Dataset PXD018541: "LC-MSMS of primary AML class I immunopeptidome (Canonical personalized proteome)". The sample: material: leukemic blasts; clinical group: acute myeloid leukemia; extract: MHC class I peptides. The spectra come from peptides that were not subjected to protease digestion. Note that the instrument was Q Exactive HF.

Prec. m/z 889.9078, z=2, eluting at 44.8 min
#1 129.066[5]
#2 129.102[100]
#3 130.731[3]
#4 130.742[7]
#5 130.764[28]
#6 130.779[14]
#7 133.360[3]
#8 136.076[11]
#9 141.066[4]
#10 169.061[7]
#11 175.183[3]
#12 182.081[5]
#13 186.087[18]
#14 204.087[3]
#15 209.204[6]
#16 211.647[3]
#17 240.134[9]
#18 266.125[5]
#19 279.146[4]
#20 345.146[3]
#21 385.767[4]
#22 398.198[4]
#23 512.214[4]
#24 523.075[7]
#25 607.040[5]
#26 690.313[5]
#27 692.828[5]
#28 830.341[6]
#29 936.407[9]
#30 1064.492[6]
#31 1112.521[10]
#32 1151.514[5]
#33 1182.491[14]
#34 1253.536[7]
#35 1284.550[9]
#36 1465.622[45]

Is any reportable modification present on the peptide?
Modifications to report: none.

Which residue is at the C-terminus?
The residue is tyrosine (Y).

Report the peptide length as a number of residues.
14 residues.

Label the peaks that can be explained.
136.076	immonium Y
169.061	b2-NH3
182.081	y1
186.087	b2
345.146	y2
398.198	b7-NH3^2+
512.214	y4-H2O
830.341	y6
1112.521	b9
1182.491	y9
1465.622	y11

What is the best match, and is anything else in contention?
GQKPWSQHYHQGYY (confidence 0.99)